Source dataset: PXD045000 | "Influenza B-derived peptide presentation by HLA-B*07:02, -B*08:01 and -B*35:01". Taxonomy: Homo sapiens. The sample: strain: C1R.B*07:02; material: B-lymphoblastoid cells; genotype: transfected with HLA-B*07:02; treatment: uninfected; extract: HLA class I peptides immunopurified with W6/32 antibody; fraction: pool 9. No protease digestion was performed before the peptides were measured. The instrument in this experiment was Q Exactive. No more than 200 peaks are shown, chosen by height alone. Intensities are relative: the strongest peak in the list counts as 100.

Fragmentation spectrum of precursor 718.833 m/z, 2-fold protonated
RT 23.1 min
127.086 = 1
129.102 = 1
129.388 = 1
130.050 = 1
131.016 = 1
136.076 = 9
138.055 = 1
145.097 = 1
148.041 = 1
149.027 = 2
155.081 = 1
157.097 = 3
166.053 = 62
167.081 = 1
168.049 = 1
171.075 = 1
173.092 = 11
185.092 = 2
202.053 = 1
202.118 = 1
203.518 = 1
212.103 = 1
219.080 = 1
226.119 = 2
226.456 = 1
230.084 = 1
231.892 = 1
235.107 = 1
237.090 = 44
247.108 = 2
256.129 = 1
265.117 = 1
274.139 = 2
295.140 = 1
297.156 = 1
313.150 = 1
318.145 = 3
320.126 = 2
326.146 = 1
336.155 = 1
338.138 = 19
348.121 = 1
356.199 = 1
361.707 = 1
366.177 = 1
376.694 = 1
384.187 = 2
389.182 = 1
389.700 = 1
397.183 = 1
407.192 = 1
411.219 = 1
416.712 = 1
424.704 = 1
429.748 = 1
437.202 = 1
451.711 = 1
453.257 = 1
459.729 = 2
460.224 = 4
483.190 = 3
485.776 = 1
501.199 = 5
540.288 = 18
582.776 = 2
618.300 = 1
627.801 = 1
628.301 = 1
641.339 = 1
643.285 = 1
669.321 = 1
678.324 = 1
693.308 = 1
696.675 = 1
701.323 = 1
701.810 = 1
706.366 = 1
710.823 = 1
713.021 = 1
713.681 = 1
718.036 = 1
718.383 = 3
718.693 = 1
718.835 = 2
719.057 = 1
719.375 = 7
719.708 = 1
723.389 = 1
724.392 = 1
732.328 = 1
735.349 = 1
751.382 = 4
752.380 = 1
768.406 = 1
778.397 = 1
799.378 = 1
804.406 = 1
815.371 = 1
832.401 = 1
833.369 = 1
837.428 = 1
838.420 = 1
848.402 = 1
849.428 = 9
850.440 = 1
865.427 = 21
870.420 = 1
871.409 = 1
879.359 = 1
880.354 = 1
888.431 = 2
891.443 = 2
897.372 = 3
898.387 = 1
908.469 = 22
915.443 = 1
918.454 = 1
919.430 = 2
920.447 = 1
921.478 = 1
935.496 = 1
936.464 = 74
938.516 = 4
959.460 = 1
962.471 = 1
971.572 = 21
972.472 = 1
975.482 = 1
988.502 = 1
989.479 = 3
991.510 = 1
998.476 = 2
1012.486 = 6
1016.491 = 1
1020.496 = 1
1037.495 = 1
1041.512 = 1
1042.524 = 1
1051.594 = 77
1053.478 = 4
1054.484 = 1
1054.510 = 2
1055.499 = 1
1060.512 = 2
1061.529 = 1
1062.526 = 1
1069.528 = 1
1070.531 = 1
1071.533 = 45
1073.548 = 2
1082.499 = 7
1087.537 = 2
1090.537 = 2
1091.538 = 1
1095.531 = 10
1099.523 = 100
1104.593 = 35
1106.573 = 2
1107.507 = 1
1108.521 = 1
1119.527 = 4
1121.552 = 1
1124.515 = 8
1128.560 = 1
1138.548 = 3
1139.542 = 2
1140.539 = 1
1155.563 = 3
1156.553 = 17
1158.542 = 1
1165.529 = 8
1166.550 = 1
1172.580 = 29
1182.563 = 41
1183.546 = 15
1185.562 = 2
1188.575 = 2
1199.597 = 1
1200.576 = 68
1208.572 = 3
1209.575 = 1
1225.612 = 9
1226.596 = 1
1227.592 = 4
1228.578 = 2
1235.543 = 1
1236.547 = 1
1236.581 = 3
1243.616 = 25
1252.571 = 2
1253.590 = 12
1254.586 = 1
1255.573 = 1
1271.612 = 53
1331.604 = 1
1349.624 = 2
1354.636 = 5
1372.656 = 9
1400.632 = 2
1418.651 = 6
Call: SPQARPNNAYTAM[Oxidation] - 99%
Mods: oxidation on M13
Elemental formula: C59H93N19O21S
Bonds covered: 11 of 12
Source protein: YTH domain-containing family protein 2 (YTHDF2, Q9Y5A9)
Residues: 39-51
Organism: Homo sapiens
Observed mass: 1435.651 Da
Residues the ladder does not order: P6-N7
Peak annotations: 1099.52 b(10), 936.46 b(9), 1200.58 b(11), 166.05 y(1), 1271.61 b(12), 1071.53 a(10), 237.09 y(2), 1182.56 b(11)-H2O, 1172.58 a(11), 1243.62 a(12), 908.47 a(9), 865.43 b(8), 338.14 y(3), 540.29 b(5), 1183.55 b(11)-NH3, 1253.59 b(12)-H2O, 173.09 y(2)-CH4SO, 136.08 immonium Y, 1124.52 y(10), 1082.50 b(10)-NH3, 501.20 y(4), 1053.48 y(9), 751.38 b(7), 460.22 b(9)-NH3++, 483.19 y(4)-H2O, 157.10 a(2), 318.15 AYT-H2O internal, 897.37 y(8), 989.48 y(9)-CH4SO, 185.09 b(2), 1349.62 y(12), 1252.57 y(11), 1188.58 y(11)-CH4SO, 919.43 b(9)-NH3, 1060.51 y(10)-CH4SO, 384.19 b(4), 459.73 b(9)-H2O++, 247.11 YT-H2O internal, 718.84 parent++, 320.13 y(3)-H2O, 274.14 y(3)-CH4SO, 226.12 PQ internal, 752.38 b(7) 13C, 313.15 b(3), 1331.60 y(12)-H2O, 837.43 a(8), 265.12 YT internal, 336.16 AYT internal, 397.18 PNNA internal, 1235.54 y(11)-NH3, 879.36 y(8)-H2O, 219.08 y(2)-H2O, 326.15 PNN internal, 424.70 b(8)-NH3++, 848.40 b(8)-NH3, 918.45 b(9)-H2O, 453.26 PQAR internal, 212.10 PN internal, 627.80 b(12)-NH3++, 723.39 a(7), 297.16 PQA internal, 295.14 b(3)-H2O, 437.20 y(4)-CH4SO, 1054.48 y(9) 13C, 148.04 y(1)-H2O, 235.11 AY internal, 407.19 AYTA internal, 366.18 b(4)-H2O, 167.08 b(2)-H2O, 724.39 a(7) 13C, 1254.59 b(12)-H2O 13C, 1236.55 y(11)-NH3 13C